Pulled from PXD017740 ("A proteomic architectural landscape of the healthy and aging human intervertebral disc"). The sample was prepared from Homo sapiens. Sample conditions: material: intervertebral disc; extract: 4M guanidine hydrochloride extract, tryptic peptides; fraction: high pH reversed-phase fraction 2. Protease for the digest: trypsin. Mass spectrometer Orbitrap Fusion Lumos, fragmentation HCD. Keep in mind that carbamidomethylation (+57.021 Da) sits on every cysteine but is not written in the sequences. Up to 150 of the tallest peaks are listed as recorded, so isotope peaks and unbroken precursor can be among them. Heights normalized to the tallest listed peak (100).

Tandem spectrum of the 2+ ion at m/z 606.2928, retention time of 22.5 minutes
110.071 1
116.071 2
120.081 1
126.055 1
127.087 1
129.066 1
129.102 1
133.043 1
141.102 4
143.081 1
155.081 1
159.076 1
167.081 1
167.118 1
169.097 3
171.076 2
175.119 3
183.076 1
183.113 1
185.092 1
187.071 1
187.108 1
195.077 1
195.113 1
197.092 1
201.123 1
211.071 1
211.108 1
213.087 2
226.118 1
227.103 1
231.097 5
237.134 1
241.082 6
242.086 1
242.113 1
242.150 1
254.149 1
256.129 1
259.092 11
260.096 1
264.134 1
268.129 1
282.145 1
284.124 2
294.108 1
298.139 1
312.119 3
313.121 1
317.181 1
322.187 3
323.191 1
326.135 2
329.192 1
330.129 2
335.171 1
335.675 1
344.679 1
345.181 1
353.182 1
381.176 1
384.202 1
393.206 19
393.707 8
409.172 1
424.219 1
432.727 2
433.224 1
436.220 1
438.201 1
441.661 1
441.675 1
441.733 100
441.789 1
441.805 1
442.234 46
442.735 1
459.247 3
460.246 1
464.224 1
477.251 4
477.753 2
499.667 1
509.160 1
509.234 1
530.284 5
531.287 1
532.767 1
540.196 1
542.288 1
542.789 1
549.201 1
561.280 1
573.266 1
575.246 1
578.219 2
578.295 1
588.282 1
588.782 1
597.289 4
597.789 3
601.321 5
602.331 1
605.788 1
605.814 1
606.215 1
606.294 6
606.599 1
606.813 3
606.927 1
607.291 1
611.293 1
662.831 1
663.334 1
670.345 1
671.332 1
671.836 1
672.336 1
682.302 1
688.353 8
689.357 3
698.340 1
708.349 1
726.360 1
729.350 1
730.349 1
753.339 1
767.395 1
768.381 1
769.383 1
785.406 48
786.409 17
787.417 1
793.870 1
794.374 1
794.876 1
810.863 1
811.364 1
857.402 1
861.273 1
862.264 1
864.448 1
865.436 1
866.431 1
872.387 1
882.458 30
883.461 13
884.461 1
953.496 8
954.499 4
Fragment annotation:
441.733: y8 2+
785.406: y7
442.234: y8 2+ isotope
882.458: y8
393.206: y7 2+
786.409: y7 isotope
883.461: y8 isotope
259.092: b2
688.353: y6
953.496: y9
393.707: y7 2+ isotope
241.082: b2-H2O
606.294: p 2+
231.097: a2
530.284: y4
601.321: y5
477.251: y9 2+
597.289: p-H2O 2+
141.102: internal-AP-CO
954.499: y9 isotope
312.119: b3-H2O
459.247: y3
169.097: internal-AP
175.119: y1
689.357: y6 isotope
597.789: p-H2O 2+ isotope
322.187: y2
477.753: y9 2+ isotope
432.727: y8-H2O 2+
330.129: b3
768.381: y7-NH3
282.145: internal-PPS
442.735: y8 2+ 2nd isotope
865.436: y8-NH3
424.219: internal-PPSAA
344.679: y6 2+
531.287: y4 isotope
767.395: y7-H2O
353.182: internal-APPS
409.172: b4-H2O
195.113: internal-PP
260.096: b2 isotope
110.071: H immonium
864.448: y8-H2O
460.246: y3 isotope
264.134: internal-PPS-H2O
384.202: y7-H2O 2+
185.092: internal-PS
143.081: internal-AA
561.280: internal-PPSAAH
167.081: internal-PS-H2O
345.181: y6 2+ isotope
682.302: b7
242.086: b2-H2O isotope
787.417: y7 2nd isotope
313.121: b3-H2O isotope
167.118: internal-PP-CO
884.461: y8 2nd isotope
671.332: y6-NH3
866.431: y8-NH3 isotope
532.767: y10-H2O 2+
256.129: internal-PSA
753.339: b8
769.383: y7-NH3 isotope
872.387: b9-H2O
611.293: internal-PSAAHF
670.345: y6-H2O
298.139: internal-EAP
323.191: y2 isotope
120.081: F immonium
159.076: internal-SA
464.224: internal-PSAAH
Candidate: EEAPPSAAHFR
Estimated confidence: very high, 99%
Mods: none | Elemental formula: C53H78N16O17 | Precursor error: -1.7 ppm | Cleavages seen: 9 of 10 | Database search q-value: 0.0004 | Source protein: Cartilage intermediate layer protein 1 (CILP, O75339) | Location: 903-913 | Observed mass: 1210.571 Da | Specificity: one end was not made by the enzyme